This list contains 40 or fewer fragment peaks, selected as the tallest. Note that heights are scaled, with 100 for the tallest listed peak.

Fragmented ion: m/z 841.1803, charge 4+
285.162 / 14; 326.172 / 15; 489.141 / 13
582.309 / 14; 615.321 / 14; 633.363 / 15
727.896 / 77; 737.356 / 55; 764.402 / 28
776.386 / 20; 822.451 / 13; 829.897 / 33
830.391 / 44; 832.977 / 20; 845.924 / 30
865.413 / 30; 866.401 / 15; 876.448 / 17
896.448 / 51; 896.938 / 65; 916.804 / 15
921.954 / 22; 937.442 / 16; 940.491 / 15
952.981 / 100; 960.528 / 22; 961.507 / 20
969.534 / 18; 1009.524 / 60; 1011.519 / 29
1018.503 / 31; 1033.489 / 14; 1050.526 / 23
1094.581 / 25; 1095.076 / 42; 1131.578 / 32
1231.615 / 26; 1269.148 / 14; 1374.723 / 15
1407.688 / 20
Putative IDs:
1. VVMPSTPLDAYGLLITAC[Carbamidomethyl]QEKNPVMFLEPK [very likely, 90%]
Monoisotopic mass: 3360.7172 Da
Mass error: -7.5 ppm
Share of listed intensity explained: 43%
Measured neutral mass: 3360.692 Da
Stretches of unproven order: V1-T6, P7-L8, A17-N22, P23-V24, F26-K30
Assignments: y5 = 633.36 | y6 +M = 764.40 | y8 +PV = 960.53 | y14²⁺ = 845.92 | y15²⁺ +T = 896.45 | y16²⁺ +I = 952.98 | y17²⁺ +L = 1009.52 | y19²⁺ +GL = 1094.58 | y22²⁺ +DAY = 1269.15 | b6 = 615.32 | b9 +PLD = 940.49 | b10 +A = 1011.52 | b12 +YG = 1231.62 | internal-PLD = 326.17 | y19²⁺+i = 1095.08
Probably mixed in: APAPGAGASAADILDEILAGGAPANEWTDEDLKR, 4+, precursor 841.42. Ions: y7 = 876.45 | b12 = 937.44 | b13 = 1050.53 | b16 = 1407.69

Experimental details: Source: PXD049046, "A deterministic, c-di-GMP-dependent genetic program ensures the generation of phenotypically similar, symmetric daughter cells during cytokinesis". Sample from Myxococcus xanthus. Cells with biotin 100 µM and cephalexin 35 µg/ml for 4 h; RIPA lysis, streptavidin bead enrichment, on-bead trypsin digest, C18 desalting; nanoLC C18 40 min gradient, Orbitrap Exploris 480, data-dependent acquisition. Experimental condition: material: cells; treatment: biotin 100 µM and cephalexin 35 µg/ml; time: 4 h; medium: 1% CTT liquid medium; extract: streptavidin enrichment of biotinylated proteins, on-bead tryptic digest. Enzyme used for proteolysis: trypsin. Spectra were acquired by HCD fragmentation; the instrument was Orbitrap Exploris 480.